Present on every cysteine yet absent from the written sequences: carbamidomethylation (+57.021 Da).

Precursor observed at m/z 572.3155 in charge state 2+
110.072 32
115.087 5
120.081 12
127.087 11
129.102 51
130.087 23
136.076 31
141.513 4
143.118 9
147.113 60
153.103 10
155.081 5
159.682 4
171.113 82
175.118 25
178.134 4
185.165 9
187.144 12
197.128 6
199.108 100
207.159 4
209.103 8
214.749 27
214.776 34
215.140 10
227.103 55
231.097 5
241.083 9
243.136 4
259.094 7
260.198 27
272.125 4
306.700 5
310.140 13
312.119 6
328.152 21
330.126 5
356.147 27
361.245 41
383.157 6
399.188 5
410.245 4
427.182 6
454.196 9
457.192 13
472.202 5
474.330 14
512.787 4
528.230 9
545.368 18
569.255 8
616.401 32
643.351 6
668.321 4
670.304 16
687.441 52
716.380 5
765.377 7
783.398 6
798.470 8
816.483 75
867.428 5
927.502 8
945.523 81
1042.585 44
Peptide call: TPEEAAAITIK
Posterior probability: 0.99
Mods: none
Formula: C50H86N12O18
Calculated mass: 1142.6183 Da
Precursor mass error: -1.6 ppm
Bond coverage: 10 of 10
Source protein: Fibronectin type III-like domain-containing protein (LOC100820868, A0A0Q3EAL0)
Organism: Brachypodium distachyon
Measured neutral mass: 1142.616 Da
Order taken from the database: none
Labelled peaks: {"129.10": "y1-H2O", "130.09": "y1-NH3", "147.11": "y1", "171.11": "a2", "187.14": "int(IT-CO)", "197.13": "int(IT-H2O)", "199.11": "b2", "215.14": "int(IT)", "227.10": "int(PE)", "231.10": "int(EE-CO)", "241.08": "int(EE-H2O)", "259.09": "int(EE)", "260.20": "y2", "272.13": "int(EAA)", "310.14": "b3-H2O", "328.15": "b3", "356.15": "int(PEE)", "361.25": "y3", "427.18": "int(PEEA)", "457.19": "b4", "474.33": "y4", "512.79": "y10-H2O++", "528.23": "b5", "545.37": "y5", "569.26": "int(PEEAAA)", "616.40": "y6", "670.30": "b7", "687.44": "y7", "765.38": "b8-H2O", "783.40": "b8", "798.47": "y8-H2O", "816.48": "y8", "945.52": "y9", "1042.59": "y10"}

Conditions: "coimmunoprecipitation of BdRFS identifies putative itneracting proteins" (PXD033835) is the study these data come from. The sample comes from Brachypodium distachyon. enzyme=trypsin. The instrument was Q Exactive HF. Charge deconvolution was applied to those fragments whose charge was readable.